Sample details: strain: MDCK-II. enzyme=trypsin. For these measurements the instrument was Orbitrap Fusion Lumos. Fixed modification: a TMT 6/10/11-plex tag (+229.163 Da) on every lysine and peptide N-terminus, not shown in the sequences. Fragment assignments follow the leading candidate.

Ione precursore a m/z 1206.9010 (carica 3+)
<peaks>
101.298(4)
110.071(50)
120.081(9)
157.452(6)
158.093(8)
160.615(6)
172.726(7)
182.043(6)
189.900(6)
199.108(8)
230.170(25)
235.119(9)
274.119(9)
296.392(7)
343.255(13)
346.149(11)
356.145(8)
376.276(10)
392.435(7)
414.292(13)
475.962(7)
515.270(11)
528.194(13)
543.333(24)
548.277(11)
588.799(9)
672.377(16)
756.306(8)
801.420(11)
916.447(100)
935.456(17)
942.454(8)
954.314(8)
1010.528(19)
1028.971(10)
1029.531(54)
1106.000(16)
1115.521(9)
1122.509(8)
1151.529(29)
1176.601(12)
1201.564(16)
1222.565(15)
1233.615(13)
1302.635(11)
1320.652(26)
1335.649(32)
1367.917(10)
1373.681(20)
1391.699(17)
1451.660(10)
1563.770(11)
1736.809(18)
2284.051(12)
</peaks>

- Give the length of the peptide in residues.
  The peptide is 32 residues long.

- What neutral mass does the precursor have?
  From (m/z − 1.00728) × 3 we get 3617.681 Da.

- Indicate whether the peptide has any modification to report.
  No.

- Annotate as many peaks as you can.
  548.28 (y5+), 935.46 (y9+), 1151.53 (y11+), 1222.57 (y12+), 1335.65 (y13+), 1563.77 (y15+), 343.26 (b1+), 414.29 (b2+), 543.33 (b3+), 672.38 (b4+), 801.42 (b5+), 916.45 (b6+), 1029.53 (b7+), 1176.60 (b8+), 1233.62 (b9+), 1320.65 (b10+), 1391.70 (b11+), 942.45 (b15++), 2284.05 (b19+), 158.09 (y1-NH3+), 1106.00 (y21-NH3++), 1302.64 (b10-H2O+), 1373.68 (b11-H2O+), 235.12 (internal-HP), 356.15 (internal-PEE), 528.19 (internal-PEEGD), 110.07 (imm. H), 120.08 (imm. F), 230.17 (tag ion)

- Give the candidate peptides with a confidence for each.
  LAEEEDLFGSAHPEEGDLDLASESTAQAQSSR
P(correct): 99%

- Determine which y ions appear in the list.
  y5, y9, y11, y12, y13 and y15.

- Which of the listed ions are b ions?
  b1, b2, b3, b4, b5, b6, b7, b8, b9, b10, b11, b15 and b19.